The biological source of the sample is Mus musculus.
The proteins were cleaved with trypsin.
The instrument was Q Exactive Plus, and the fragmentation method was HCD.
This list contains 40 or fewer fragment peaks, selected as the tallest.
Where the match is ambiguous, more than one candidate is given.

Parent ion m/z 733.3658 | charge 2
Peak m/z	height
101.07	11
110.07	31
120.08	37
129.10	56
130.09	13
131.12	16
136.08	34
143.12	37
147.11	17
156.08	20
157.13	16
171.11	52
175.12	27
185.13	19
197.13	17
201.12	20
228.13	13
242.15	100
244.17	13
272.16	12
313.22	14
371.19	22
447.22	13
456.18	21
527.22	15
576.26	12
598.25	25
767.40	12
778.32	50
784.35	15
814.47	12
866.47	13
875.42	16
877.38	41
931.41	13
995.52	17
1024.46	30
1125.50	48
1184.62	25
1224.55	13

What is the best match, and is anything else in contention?
1. GLAVTFVSDENDAK, 0.99

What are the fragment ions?
120.08 imm. F, 129.10 y1-H2O, 130.09 y1-NH3, 143.12 a2, 147.11 y1, 171.11 b2, 201.12 y2-NH3, 242.15 b3, 272.16 int AVT, 447.22 y4, 576.26 y5, 778.32 y7, 877.38 y8, 1024.46 y9, 1125.50 y10
Apparently also in the isolation window: ALADVEVTYTVQR, charge 2, m/z 732.89; its peaks: 175.12 y1, 185.13 b2, 371.19 b4, 767.40 y6, 866.47 y7, 995.52 y8